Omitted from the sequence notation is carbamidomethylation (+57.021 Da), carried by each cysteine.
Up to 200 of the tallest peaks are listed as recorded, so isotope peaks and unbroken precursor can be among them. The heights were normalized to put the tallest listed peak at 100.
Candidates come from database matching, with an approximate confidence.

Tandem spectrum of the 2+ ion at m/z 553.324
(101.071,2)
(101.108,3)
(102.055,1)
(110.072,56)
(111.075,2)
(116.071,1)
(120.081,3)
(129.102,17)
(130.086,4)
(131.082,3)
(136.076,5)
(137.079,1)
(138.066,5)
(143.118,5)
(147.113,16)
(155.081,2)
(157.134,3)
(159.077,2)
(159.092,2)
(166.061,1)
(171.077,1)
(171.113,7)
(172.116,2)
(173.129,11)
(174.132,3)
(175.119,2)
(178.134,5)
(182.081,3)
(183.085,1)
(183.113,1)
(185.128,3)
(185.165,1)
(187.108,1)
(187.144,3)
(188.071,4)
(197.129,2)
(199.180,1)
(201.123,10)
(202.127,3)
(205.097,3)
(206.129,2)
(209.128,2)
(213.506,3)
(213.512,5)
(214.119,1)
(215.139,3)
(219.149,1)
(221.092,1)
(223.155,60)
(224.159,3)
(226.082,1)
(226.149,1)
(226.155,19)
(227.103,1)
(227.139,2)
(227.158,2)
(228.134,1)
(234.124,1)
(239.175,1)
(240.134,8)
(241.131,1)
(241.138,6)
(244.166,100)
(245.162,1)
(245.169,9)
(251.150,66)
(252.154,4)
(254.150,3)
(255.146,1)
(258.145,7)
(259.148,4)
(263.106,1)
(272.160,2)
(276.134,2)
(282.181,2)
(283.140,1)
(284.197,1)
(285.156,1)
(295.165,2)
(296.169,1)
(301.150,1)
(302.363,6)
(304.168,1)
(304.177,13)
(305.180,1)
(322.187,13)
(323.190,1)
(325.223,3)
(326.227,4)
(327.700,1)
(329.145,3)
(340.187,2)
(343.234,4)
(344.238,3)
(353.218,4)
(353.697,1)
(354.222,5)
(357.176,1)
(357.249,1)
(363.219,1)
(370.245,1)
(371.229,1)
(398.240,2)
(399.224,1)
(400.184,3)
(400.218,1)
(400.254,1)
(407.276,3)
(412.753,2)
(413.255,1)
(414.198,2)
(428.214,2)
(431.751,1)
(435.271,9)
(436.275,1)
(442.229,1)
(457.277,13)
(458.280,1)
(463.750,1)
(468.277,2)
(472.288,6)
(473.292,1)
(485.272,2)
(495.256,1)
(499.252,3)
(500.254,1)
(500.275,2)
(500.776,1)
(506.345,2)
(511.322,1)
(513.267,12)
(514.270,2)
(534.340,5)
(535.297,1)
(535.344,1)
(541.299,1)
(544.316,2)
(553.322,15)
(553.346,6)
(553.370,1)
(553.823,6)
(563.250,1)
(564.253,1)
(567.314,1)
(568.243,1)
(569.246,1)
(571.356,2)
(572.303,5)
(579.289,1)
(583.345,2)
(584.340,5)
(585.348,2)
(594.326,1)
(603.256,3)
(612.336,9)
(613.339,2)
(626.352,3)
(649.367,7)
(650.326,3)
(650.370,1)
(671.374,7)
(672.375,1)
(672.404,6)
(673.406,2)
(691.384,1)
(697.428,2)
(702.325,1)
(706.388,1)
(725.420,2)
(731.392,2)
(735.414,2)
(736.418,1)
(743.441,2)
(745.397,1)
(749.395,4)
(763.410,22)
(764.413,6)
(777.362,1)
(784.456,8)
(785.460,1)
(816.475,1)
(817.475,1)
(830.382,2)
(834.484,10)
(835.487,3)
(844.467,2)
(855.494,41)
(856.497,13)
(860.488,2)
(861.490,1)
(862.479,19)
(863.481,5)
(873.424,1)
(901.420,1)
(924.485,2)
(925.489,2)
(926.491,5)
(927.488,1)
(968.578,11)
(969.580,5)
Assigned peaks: 101.11 imm(K) | 110.07 imm(H) | 111.08 imm(H) isotope | 129.10 y(1)-H2O | 130.09 y(1)-NH3 | 147.11 y(1) | 157.13 internal-LA-CO | 185.13 internal-LA | 197.13 internal-VP | 214.12 internal-GGV | 223.16 a(2) | 224.16 a(2) isotope | 226.16 y(2)-H2O | 227.14 y(2)-NH3 | 227.16 y(2)-H2O isotope | 244.17 y(2) | 245.17 y(2) isotope | 251.15 b(2) | 252.15 b(2) isotope | 254.15 internal-GVP | 284.20 internal-AIV | 304.18 b(3)-H2O | 305.18 b(3)-H2O isotope | 322.19 b(3) | 323.19 b(3) isotope | 325.22 y(3)-H2O | 329.15 internal-VDGG | 343.23 y(3) | 353.70 b(7)^2 | 399.22 internal-AIVD | 400.25 y(4) | 407.28 a(4) | 435.27 b(4) | 436.28 b(4) isotope | 457.28 y(5) | 458.28 y(5) isotope | 506.35 a(5) | 534.34 b(5) | 535.34 b(5) isotope | 544.32 p-H2O^2 | 553.32 p^2 | 553.82 p^2 isotope | 572.30 y(6) | 649.37 b(6) | 650.37 b(6) isotope | 671.37 y(7) | 672.38 y(7) isotope | 706.39 b(7) | 735.41 a(8) | 736.42 a(8) isotope | 745.40 b(8)-H2O | 763.41 b(8) | 764.41 b(8) isotope | 784.46 y(8) | 785.46 y(8) isotope | 834.48 a(9) | 835.49 a(9) isotope | 844.47 b(9)-H2O | 855.49 y(9) | 856.50 y(9) isotope | 862.48 b(9) | 863.48 b(9) isotope | 968.58 y(10) | 969.58 y(10) isotope
Best candidate: HLAIVDGGVPK
Probability: 99%
Could also be: none in contention
Modified residues: none | Chemical formula: C50H84N14O14 | Calculated mass: 1104.6291 Da | Observed mass: 1104.633 Da | Peptide ends: one end was not made by the enzyme | Order not fixed by the main ion series: none

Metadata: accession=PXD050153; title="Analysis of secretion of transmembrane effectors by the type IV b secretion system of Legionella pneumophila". Derived from Legionella pneumophila. Proteins were cut into peptides with trypsin. Instrument used: Q Exactive. Fragmentation used: HCD.